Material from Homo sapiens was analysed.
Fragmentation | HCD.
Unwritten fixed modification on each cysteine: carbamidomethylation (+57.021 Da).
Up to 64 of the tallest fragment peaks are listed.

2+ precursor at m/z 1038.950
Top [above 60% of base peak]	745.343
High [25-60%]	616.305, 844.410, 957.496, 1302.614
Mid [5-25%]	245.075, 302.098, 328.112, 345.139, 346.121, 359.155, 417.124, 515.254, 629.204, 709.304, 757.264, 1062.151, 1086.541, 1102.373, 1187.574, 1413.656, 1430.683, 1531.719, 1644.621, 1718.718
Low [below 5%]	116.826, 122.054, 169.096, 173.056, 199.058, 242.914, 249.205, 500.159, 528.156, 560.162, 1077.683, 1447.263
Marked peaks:
y7	745.343
y12	1302.614
y8	844.410
y9	957.496
y6	616.305
y13	1430.683
y11	1187.574
y4	359.155
y5	515.254
y10	1086.541
y14	1531.719
int. DQ(deam)T	346.121
b3	302.098
b4	417.124
b10-18	1102.373
int. TQD	345.139
int. ED	245.075
b15	1718.718
y13-17	1413.656
b6-18	629.204
int. DQ(deam)T-18	328.112
b7-18	757.264
b5-18	528.156
b2	173.056
int. PA	169.096
Candidates:
#1 DGEDQ(deam)TQDTELVETRPAGD (prob. 90%)
#2 DGEDQTQDTELVETRPAGD with an M+1 precursor (prob. 10%)
PTMs: deamidation on Q5 | Monoisotopic mass: 2075.8767 Da | Cleavages seen: 14 of 18